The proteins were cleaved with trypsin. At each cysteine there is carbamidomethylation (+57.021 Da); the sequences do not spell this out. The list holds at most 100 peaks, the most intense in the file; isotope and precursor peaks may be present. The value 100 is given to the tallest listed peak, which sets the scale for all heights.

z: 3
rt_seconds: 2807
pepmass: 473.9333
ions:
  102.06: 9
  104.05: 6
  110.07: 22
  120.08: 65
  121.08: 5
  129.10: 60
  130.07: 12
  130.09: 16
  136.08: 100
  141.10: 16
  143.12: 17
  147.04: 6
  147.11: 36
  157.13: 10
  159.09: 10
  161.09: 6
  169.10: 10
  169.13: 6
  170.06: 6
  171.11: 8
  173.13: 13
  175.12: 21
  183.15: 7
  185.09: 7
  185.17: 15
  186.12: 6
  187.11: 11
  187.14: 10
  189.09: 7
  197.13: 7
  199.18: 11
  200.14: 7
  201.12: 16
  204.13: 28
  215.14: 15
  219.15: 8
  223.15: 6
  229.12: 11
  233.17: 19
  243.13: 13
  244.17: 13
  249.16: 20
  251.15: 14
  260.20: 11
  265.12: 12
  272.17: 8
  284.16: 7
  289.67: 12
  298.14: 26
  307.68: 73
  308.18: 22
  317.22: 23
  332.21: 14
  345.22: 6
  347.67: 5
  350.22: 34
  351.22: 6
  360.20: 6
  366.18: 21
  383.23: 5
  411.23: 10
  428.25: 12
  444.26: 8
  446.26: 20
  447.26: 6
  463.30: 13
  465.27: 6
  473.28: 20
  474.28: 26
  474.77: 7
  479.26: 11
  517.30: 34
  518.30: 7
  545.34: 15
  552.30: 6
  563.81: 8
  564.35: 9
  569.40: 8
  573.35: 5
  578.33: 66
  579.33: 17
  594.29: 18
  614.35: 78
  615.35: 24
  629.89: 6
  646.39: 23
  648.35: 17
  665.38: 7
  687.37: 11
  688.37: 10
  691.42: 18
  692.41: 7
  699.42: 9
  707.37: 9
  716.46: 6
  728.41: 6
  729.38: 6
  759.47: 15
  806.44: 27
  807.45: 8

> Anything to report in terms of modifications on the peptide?
No, nothing to report.

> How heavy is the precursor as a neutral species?
With 1.00728 as the proton mass, (m/z − 1.00728) × 3 = 1418.778 Da.

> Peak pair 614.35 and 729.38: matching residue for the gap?
Here the gap is 115.03, a match for aspartate (D) with its residue mass of 115.03.

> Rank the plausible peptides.
1. VIHIDIDPAEIGK 0.99

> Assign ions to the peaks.
147.11 [y1], 204.13 [y2], 317.22 [y3], 446.26 [y4], 517.30 [y5], 614.35 [y6], 307.68 [y6^2+], 729.38 [y7], 350.22 [b3], 463.30 [b4], 578.33 [b5], 289.67 [b5^2+], 691.42 [b6], 806.44 [b7], 129.10 [y1-18], 130.09 [y1-17], 186.12 [y2-18], 187.11 [y2-17], 428.25 [y4-18], 332.21 [b3-18], 185.17 [a2], 298.14 [int(PAE)], 366.18 [int(HID)], 479.26 [int(IHID)], 102.06 [immonium E], 110.07 [immonium H], 308.18 [y6^2+ isotope], 351.22 [b3 isotope], 447.26 [y4 isotope], 518.30 [y5 isotope], 579.33 [b5 isotope], 615.35 [y6 isotope], 692.41 [b6 isotope], 807.45 [b7 isotope]

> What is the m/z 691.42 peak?
At m/z 691.42 the ion is b6, which denotes the first 6 residues (VIHIDI), charge 1+.